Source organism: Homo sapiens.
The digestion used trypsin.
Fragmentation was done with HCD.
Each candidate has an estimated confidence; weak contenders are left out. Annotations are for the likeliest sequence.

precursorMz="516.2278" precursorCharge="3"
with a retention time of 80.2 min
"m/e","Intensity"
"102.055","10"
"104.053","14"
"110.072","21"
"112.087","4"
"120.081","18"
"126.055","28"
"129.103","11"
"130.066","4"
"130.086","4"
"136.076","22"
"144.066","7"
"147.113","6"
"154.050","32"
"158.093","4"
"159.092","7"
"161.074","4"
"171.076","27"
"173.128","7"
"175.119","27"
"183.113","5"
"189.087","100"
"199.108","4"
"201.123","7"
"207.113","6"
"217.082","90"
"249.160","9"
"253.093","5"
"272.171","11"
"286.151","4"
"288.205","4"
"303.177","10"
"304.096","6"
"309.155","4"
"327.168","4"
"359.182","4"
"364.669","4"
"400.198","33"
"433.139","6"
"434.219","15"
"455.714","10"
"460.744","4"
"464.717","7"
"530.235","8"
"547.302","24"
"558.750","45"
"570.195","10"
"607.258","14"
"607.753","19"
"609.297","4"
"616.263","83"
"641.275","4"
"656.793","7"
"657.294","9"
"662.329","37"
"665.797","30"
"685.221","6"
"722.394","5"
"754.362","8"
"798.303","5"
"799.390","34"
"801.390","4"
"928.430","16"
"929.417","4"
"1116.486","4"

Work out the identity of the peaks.
175.119 = y1 | 303.177 = y2 | 434.219 = y3 | 547.302 = y4 | 662.329 = y5 | 799.390 = y6 | 400.198 = y6++ | 928.430 = y7 | 464.717 = y7++ | 530.235 = y8++ | 1116.486 = y9 | 558.750 = y9++ | 616.263 = y10++ | 665.797 = y11++ | 217.082 = b2 | 158.093 = y1-NH3 | 286.151 = y2-NH3 | 455.714 = y7-H2O++ | 607.258 = y10-H2O++ | 607.753 = y10-NH3++ | 656.793 = y11-H2O++ | 189.087 = a2 | 253.093 = int(HD) | 304.096 = int(N[Deamidated]GM) | 433.139 = int(N[Deamidated]GME) | 102.055 = Imm-E | 104.053 = Imm-M | 110.072 = Imm-H | 112.087 = Imm-R-NH3 | 657.294 = y11-H2O++ M+1

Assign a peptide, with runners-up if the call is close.
SEVN[Deamidated]GMEHDLMQR
Estimated probability: 99%